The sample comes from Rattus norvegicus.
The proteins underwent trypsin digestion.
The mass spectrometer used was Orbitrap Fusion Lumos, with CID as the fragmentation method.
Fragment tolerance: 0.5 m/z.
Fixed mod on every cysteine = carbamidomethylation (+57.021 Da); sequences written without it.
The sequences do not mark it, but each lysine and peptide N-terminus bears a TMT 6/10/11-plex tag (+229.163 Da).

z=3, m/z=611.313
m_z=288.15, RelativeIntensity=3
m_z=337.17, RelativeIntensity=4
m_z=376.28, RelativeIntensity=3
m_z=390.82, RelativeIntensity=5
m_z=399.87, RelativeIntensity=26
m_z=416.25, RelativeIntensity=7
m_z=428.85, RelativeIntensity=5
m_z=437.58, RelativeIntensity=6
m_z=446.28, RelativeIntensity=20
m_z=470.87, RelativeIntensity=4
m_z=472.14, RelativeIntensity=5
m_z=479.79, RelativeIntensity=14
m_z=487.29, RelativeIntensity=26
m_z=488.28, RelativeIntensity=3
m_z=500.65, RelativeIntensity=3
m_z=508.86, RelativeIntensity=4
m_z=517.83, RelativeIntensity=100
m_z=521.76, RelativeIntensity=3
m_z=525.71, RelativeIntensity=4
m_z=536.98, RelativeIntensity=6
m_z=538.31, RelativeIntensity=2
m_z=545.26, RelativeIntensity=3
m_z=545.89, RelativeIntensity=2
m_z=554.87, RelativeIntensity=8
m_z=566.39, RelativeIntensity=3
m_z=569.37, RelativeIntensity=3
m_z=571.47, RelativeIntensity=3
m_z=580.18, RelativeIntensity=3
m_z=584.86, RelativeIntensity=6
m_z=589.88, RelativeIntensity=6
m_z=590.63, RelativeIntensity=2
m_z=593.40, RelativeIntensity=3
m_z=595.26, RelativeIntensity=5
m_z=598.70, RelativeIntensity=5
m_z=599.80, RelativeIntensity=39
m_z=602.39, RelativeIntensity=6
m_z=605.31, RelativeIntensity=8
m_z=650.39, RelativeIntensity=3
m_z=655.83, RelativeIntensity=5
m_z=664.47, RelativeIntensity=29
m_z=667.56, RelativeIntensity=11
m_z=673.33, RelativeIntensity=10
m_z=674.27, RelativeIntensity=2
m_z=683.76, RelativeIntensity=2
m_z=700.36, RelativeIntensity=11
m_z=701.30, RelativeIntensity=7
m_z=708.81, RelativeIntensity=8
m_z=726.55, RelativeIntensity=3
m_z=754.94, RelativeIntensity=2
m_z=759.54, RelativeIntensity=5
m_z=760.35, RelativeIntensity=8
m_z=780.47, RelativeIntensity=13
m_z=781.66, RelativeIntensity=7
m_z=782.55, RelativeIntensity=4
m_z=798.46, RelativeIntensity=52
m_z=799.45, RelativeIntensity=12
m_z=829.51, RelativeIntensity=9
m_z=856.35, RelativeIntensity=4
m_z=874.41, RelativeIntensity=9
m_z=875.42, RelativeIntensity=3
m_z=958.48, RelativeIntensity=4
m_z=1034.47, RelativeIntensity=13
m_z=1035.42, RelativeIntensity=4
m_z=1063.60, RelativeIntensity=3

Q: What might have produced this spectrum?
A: EQWSNCPTIAQIR, probability 0.99

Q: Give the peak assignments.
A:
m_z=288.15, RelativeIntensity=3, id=y(2)+
m_z=337.17, RelativeIntensity=4, id=n/a
m_z=376.28, RelativeIntensity=3, id=n/a
m_z=390.82, RelativeIntensity=5, id=n/a
m_z=399.87, RelativeIntensity=26, id=y(7)++
m_z=416.25, RelativeIntensity=7, id=y(3)+
m_z=428.85, RelativeIntensity=5, id=n/a
m_z=437.58, RelativeIntensity=6, id=n/a
m_z=446.28, RelativeIntensity=20, id=n/a
m_z=470.87, RelativeIntensity=4, id=n/a
m_z=472.14, RelativeIntensity=5, id=n/a
m_z=479.79, RelativeIntensity=14, id=y(8)++
m_z=487.29, RelativeIntensity=26, id=y(4)+ or b(2)+
m_z=488.28, RelativeIntensity=3, id=n/a
m_z=500.65, RelativeIntensity=3, id=n/a
m_z=508.86, RelativeIntensity=4, id=n/a
m_z=517.83, RelativeIntensity=100, id=b(6)++
m_z=521.76, RelativeIntensity=3, id=n/a
m_z=525.71, RelativeIntensity=4, id=n/a
m_z=536.98, RelativeIntensity=6, id=n/a
m_z=538.31, RelativeIntensity=2, id=n/a
m_z=545.26, RelativeIntensity=3, id=n/a
m_z=545.89, RelativeIntensity=2, id=n/a
m_z=554.87, RelativeIntensity=8, id=n/a
m_z=566.39, RelativeIntensity=3, id=n/a
m_z=569.37, RelativeIntensity=3, id=n/a
m_z=571.47, RelativeIntensity=3, id=n/a
m_z=580.18, RelativeIntensity=3, id=n/a
m_z=584.86, RelativeIntensity=6, id=n/a
m_z=589.88, RelativeIntensity=6, id=n/a
m_z=590.63, RelativeIntensity=2, id=n/a
m_z=593.40, RelativeIntensity=3, id=n/a
m_z=595.26, RelativeIntensity=5, id=n/a
m_z=598.70, RelativeIntensity=5, id=n/a
m_z=599.80, RelativeIntensity=39, id=n/a
m_z=602.39, RelativeIntensity=6, id=n/a
m_z=605.31, RelativeIntensity=8, id=precursor-H2O+++
m_z=650.39, RelativeIntensity=3, id=n/a
m_z=655.83, RelativeIntensity=5, id=n/a
m_z=664.47, RelativeIntensity=29, id=b(9)-H2O++ or y(11)-H2O++
m_z=667.56, RelativeIntensity=11, id=n/a
m_z=673.33, RelativeIntensity=10, id=n/a
m_z=674.27, RelativeIntensity=2, id=n/a
m_z=683.76, RelativeIntensity=2, id=n/a
m_z=700.36, RelativeIntensity=11, id=n/a
m_z=701.30, RelativeIntensity=7, id=n/a
m_z=708.81, RelativeIntensity=8, id=b(10)++
m_z=726.55, RelativeIntensity=3, id=n/a
m_z=754.94, RelativeIntensity=2, id=n/a
m_z=759.54, RelativeIntensity=5, id=n/a
m_z=760.35, RelativeIntensity=8, id=b(4)+
m_z=780.47, RelativeIntensity=13, id=y(7)-H2O+
m_z=781.66, RelativeIntensity=7, id=y(7)-H2O+ iso1
m_z=782.55, RelativeIntensity=4, id=n/a
m_z=798.46, RelativeIntensity=52, id=y(7)+
m_z=799.45, RelativeIntensity=12, id=y(7)+ iso1
m_z=829.51, RelativeIntensity=9, id=b(12)++
m_z=856.35, RelativeIntensity=4, id=n/a
m_z=874.41, RelativeIntensity=9, id=b(5)+
m_z=875.42, RelativeIntensity=3, id=b(5)+ iso1
m_z=958.48, RelativeIntensity=4, id=y(8)+
m_z=1034.47, RelativeIntensity=13, id=b(6)+
m_z=1035.42, RelativeIntensity=4, id=b(6)+ iso1
m_z=1063.60, RelativeIntensity=3, id=n/a

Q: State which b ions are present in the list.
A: b4, b5, b6, b10 and b12.